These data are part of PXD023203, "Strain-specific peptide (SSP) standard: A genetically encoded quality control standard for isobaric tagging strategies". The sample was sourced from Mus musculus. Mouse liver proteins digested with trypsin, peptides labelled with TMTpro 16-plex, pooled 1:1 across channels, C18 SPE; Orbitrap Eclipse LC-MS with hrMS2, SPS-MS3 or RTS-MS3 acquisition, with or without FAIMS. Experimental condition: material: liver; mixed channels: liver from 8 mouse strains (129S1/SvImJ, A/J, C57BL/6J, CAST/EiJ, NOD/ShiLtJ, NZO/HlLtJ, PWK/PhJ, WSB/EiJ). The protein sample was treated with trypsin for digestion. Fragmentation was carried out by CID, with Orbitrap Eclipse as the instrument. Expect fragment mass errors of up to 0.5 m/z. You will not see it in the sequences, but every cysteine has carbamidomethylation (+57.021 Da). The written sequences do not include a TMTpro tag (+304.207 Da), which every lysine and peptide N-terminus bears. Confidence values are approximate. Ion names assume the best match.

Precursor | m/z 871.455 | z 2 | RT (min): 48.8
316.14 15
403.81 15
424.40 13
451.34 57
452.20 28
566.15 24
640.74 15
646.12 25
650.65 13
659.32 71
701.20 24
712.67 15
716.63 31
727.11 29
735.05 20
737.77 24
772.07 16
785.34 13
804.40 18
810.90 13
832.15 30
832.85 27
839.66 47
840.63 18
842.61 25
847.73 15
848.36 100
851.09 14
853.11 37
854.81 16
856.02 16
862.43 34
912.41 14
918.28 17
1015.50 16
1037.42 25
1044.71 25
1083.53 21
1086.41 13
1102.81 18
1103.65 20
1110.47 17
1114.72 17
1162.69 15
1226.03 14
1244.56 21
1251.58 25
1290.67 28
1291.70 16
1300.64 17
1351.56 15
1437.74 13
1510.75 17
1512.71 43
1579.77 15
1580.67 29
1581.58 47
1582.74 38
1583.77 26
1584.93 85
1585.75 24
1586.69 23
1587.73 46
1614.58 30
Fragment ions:
b1: 452.20
y6: 659.32
precursor-H2O 2+: 862.43
y9: 1015.50
b7: 1083.53
b9: 1251.58
y12: 1290.67
y12 M+1: 1291.70
Putative peptide: FSTSQS[+27.9949]LPASQTR
Match confidence: 75%
Other possibilities: FSTS[+27.9949]QSLPASQTR, probability 5%
From protein: Murinoglobulin-1 (Mug1, P28665)
Species: Mus musculus